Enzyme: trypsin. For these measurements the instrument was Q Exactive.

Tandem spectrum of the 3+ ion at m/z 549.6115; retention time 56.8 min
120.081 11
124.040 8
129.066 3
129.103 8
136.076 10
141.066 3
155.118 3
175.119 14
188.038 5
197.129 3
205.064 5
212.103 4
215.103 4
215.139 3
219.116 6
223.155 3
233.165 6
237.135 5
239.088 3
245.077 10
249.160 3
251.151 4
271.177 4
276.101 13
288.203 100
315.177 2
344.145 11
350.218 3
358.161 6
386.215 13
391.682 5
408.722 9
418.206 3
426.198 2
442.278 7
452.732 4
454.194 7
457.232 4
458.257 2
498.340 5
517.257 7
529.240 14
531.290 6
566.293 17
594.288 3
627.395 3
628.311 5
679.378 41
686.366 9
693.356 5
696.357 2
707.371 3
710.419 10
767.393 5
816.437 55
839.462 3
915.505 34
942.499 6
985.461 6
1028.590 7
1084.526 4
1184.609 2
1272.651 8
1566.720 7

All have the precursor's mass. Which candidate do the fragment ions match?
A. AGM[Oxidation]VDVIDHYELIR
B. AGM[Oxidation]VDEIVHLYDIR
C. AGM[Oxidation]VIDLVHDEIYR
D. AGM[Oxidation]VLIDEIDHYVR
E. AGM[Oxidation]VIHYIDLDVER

Option B. Matched b and y ions per candidate: 6 for A, 13 for B, 5 for C, 5 for D and 5 for E.

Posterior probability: 99%
Ion assignments: 129.066: b2, 136.076: imm Y, 175.119: y1, 205.064: int GM[Oxidation], 212.103: b3-CH4SO, 215.103: int VD, 223.155: int HL-CO, 237.135: int VH, 245.077: int DE, 251.151: int HL, 271.177: y2-NH3, 276.101: b3, 288.203: y2, 344.145: int VDE, 350.218: int IVH, 358.161: int DEI, 408.722: y6^2+, 426.198: b5-CH4SO, 457.232: int VDEI, 458.257: y7^2+, 529.240: int HLYD, 566.293: y4, 679.378: y5, 686.366: y11^2+, 767.393: b8-CH4SO, 816.437: y6, 915.505: y7, 1028.590: y8, 1272.651: y10